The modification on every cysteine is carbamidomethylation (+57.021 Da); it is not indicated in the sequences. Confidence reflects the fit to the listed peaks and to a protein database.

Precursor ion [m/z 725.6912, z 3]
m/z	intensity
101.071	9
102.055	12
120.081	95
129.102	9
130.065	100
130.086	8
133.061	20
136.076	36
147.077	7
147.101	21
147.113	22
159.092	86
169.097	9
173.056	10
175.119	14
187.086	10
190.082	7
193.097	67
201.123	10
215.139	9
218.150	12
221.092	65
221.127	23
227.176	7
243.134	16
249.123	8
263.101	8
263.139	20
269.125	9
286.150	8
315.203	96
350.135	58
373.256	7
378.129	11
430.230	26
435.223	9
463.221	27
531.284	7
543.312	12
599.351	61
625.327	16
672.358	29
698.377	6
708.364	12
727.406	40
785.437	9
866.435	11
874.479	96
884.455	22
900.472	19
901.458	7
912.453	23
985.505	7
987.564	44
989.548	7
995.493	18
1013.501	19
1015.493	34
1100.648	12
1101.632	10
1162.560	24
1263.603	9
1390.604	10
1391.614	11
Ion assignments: y1 (147.113), y2 (218.150), y3 (315.203), y4 (430.230), y5 (543.312), y6 (672.358), y7 (785.437), y8 (900.472), y9 (1015.493), y10 (1162.560), y11 (1263.603), b2 (286.150), b5 (625.327), b7 (912.453), b8 (1013.501), b11 (1390.604), y1-H2O (129.102), y1-NH3 (130.086), y2-NH3 (201.123), b2-NH3 (269.125), b6-H2O (708.364), b8-H2O (995.493), a1 (102.055), a7 (884.455), a8 (985.505), internal-FDD (378.129), F immonium (120.081), W immonium (159.092), b11 iso1 (1391.614)
Sequences that fit:
1) ERPIETWTFDDIEIDPAK (99%)
Modifications: none
Explained intensity: 44%
Backbone bonds with an ion: 13 of 17
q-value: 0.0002
Precursor neutral mass: 2174.052 Da
Peptide ends: one end was not made by the enzyme
Residues whose order the peaks leave open: E1-R2, P3-E5, T6-W7

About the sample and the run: Proteolytic enzyme: trypsin. Mass spectrometer Q Exactive HF, fragmentation HCD.